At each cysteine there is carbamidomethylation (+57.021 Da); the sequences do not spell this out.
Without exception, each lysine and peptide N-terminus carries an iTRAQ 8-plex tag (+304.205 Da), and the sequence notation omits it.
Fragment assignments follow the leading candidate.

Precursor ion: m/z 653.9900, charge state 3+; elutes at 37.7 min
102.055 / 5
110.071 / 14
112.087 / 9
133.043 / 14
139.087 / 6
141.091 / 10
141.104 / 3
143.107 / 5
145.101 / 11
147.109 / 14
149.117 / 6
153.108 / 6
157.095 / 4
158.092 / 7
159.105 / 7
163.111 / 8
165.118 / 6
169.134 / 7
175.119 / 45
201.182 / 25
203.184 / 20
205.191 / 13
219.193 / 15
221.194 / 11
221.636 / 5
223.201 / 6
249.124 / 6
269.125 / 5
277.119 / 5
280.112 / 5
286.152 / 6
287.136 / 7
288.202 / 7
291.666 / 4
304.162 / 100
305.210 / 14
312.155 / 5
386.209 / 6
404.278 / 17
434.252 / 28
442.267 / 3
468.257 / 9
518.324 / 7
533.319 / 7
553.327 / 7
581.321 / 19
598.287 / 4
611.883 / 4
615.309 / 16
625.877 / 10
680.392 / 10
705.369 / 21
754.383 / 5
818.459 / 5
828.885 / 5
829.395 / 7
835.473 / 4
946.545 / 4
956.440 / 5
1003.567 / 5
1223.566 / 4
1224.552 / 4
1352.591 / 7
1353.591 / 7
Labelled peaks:
- 102.06: immonium E
- 112.09: immonium R-NH3
- 133.04: immonium C(cam)
- 158.09: y1-NH3
- 175.12: y1
- 286.15: y2-H2O
- 287.14: y2-NH3
- 304.16: y2
- 312.16: int(PVD)
- 386.21: y6(2+)
- 434.25: b1
- 468.26: int(DRPV)
- 553.33: a2
- 581.32: b2
- 598.29: y5-NH3
- 615.31: y5
- 680.39: b3
- 754.38: y6-NH3
- 956.44: y8-NH3
Peptide candidates:
1. EFVCFSDRPVDER | 99%
Calculated mass: 1958.9463 Da; Explained intensity: 45%; Bond coverage: 7 of 12; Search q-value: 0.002; Protein match: Nesprin-2 (SYNE2, A0A452F2C5); Position in protein: 2290-2302; Measured neutral mass: 1958.948 Da

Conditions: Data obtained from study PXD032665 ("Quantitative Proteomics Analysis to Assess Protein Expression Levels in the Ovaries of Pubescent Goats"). Derived from Capra hircus. Experimental condition: strain: Anhui white goat; material: ovary; itraq mix: prepubertal and pubertal ovaries. Digest: trypsin. The peptides were measured on Q Exactive HF.